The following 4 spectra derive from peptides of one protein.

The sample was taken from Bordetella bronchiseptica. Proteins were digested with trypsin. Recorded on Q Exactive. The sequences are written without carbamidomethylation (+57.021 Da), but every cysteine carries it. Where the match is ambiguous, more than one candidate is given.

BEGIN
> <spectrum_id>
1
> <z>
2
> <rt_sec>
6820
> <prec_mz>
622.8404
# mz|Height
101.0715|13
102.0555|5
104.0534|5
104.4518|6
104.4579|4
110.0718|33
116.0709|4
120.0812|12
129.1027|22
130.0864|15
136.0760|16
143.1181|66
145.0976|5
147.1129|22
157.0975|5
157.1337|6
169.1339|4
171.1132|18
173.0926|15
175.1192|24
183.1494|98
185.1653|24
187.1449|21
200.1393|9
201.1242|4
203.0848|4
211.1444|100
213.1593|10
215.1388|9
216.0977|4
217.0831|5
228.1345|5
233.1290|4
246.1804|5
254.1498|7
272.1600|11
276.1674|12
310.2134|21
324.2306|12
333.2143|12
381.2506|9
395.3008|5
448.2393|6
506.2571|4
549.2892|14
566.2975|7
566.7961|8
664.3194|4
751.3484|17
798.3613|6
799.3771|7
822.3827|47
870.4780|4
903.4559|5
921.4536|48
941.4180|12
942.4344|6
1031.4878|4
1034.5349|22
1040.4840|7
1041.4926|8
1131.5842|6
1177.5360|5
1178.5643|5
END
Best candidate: IPLVASDTDSVK
Conf.: 0.99
Peaks accounted for: y1-18 = 129.10; y1-17 = 130.09; internal VA-28 = 143.12; y1 = 147.11; internal VA = 171.11; a2 = 183.15; internal LV-28 = 185.17; b2 = 211.14; internal LV = 213.16; internal DT = 217.08; y2 = 246.18; internal PLV = 310.21; b3 = 324.23; y3 = 333.21; internal PLVA = 381.25; y4 = 448.24; y5 = 549.29; y11^2 = 566.30; y11^2 13C = 566.80; y6 = 664.32; y7 = 751.35; y8 = 822.38; y9-18 = 903.46; y9 = 921.45; y10 = 1034.53; y11 = 1131.58

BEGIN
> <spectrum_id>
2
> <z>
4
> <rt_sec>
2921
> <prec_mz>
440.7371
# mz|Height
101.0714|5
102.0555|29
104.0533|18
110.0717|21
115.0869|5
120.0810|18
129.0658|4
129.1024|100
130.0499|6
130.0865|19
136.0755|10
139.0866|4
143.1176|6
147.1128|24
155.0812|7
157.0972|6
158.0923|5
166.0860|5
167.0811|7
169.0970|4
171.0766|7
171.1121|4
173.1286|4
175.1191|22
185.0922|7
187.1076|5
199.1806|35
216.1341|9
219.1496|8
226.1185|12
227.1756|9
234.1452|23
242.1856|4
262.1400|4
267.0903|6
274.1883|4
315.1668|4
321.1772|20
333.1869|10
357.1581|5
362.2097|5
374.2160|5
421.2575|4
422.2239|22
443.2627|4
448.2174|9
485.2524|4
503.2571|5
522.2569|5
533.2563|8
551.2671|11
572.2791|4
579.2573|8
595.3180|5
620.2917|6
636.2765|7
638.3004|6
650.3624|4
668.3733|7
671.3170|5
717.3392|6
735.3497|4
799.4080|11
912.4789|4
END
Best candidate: ILKGEKPGAMPSETSSK
Conf.: 0.99
Peaks accounted for: immonium E = 102.06; immonium M = 104.05; y1-18 = 129.10; y1-17 = 130.09; y1 = 147.11; a2 = 199.18; y2-18 = 216.13; internal PGA = 226.12; b2 = 227.18; y2 = 234.15; internal KGE = 315.17; y3 = 321.18; internal PGAM = 357.16; y4 = 422.22; internal KGEK = 443.26; y5-18 = 533.26; y5 = 551.27; y6-18 = 620.29; y6 = 638.30; y7-18 = 717.34; y7 = 735.35

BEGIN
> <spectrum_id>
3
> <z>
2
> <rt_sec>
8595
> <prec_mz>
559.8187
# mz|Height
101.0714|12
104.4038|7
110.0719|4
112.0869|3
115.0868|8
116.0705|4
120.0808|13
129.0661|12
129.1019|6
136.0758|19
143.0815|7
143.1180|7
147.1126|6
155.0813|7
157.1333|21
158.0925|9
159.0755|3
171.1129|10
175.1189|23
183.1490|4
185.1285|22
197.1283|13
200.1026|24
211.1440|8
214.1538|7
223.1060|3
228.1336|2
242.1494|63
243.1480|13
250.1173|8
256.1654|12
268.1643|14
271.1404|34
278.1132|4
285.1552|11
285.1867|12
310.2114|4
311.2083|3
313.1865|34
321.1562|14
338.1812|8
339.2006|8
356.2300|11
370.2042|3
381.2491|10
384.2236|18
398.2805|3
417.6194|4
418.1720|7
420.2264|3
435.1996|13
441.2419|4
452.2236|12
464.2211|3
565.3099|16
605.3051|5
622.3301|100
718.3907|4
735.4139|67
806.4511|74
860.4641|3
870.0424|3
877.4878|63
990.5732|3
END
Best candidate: GAIAALGINYR
Conf.: 0.99
Peaks accounted for: a2 = 101.07; immonium R-17 = 112.09; internal AA-28 = 115.09; b2 = 129.07; immonium Y = 136.08; internal AA = 143.08; internal LG-28 = 143.12; internal AI-28 = 157.13; y1-17 = 158.09; internal LG = 171.11; y1 = 175.12; internal AI = 185.13; a3 = 214.15; internal IN = 228.13; b3 = 242.15; internal NY-28 = 250.12; internal AIA = 256.17; internal NY = 278.11; internal GIN = 285.16; b4 = 313.19; y2-17 = 321.16; y2 = 338.18; a5 = 356.23; b5 = 384.22; y3-17 = 435.20; y3 = 452.22; y4 = 565.31; y5-17 = 605.31; y5 = 622.33; y6-17 = 718.39; y6 = 735.41; y7 = 806.45; y8-17 = 860.46; y8 = 877.49; y9 = 990.57

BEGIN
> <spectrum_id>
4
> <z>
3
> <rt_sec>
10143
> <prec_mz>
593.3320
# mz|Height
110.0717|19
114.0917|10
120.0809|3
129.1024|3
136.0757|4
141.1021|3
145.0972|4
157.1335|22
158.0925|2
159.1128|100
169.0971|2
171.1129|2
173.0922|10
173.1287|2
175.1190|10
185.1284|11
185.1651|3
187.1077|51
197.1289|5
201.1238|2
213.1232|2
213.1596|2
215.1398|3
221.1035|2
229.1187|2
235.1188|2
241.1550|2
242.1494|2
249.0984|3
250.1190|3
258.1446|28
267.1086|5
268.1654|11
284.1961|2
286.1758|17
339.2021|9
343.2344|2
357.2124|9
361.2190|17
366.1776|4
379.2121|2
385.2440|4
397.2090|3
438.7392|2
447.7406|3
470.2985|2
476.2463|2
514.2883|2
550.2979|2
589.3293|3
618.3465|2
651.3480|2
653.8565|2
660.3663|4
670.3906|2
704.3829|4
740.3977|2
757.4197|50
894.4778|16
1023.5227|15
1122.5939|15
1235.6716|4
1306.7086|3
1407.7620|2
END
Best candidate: SVAITAIVEHPALDSVR
Conf.: 0.99
Peaks accounted for: immonium H = 110.07; internal TA-28 = 145.10; internal AI-28 = 157.13; y1-17 = 158.09; a2 = 159.11; b2-18 = 169.10; internal VA = 171.11; internal TA = 173.09; y1 = 175.12; internal AI = 185.13; internal IV-28 = 185.17; b2 = 187.11; internal IT-18 = 197.13; internal VE-28 = 201.12; internal IV = 213.16; internal IT = 215.14; internal VE = 229.12; internal HP = 235.12; internal EH-18 = 249.10; b3 = 258.14; internal EH = 267.11; internal AIT-18 = 268.17; internal VAI = 284.20; internal AIT = 286.18; internal AITA = 357.21; y3 = 361.22; internal VEH = 366.18; y7^2 = 379.21; internal VAIT = 385.24; internal PALD = 397.21; y8-18^2 = 438.74; y8^2 = 447.74; y4 = 476.25; y5 = 589.33; y11^2 = 618.35; y12^2 = 653.86; y6 = 660.37; y13^2 = 704.38; y7-17 = 740.40; y7 = 757.42; y8 = 894.48; y9 = 1023.52; y10 = 1122.59; y11 = 1235.67; y12 = 1306.71; y13 = 1407.76

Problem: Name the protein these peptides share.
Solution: Oligopeptide ABC transporter, oligopeptide-binding protein (L490_3203, A0ABR4RC59).

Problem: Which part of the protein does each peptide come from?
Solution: SVAITAIVEHPALDSVR (31-47), IPLVASDTDSVK (242-253), GAIAALGINYR (255-265), ILKGEKPGAMPSETSSK (278-294).

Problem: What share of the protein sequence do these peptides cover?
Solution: That is 57 of 324 residues, so 18%.